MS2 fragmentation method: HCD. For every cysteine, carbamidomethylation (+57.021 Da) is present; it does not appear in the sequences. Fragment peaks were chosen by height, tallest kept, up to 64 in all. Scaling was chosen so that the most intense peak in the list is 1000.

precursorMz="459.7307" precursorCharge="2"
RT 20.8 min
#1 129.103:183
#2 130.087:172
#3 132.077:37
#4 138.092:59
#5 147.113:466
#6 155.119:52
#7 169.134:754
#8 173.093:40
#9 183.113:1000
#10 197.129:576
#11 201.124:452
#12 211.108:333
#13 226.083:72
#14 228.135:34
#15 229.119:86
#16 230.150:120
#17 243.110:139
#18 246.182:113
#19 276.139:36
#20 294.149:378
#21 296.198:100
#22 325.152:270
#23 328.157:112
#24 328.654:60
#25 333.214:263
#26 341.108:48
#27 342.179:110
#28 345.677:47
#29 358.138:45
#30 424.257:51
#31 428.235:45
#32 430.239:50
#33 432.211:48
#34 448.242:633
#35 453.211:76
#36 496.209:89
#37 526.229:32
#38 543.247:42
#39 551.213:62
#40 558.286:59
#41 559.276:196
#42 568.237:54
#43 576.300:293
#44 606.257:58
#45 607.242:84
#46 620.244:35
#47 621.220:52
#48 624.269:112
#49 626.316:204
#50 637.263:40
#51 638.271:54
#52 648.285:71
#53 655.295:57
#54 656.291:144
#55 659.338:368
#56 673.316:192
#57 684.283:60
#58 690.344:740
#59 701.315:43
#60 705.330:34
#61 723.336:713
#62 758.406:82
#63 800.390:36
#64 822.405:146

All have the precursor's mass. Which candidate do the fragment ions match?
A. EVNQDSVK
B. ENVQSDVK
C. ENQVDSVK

The peptide is EVNQDSVK (A). Matched b and y ions stand at 8 for A, 4 for B and 4 for C.

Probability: 99%
Peak assignments: 129.103: y1-18; 130.087: y1-17; 147.113: y1; 201.124: a2; 211.108: b2-18; 229.119: b2; 246.182: y2; 325.152: b3-18; 333.214: y3; 342.179: int. VNQ; 345.677: y6^2+; 358.138: int. NQD; 448.242: y4; 453.211: b4-18; 558.286: y5-18; 559.276: y5-17; 568.237: b5-18; 576.300: y5; 673.316: y6-17; 690.344: y6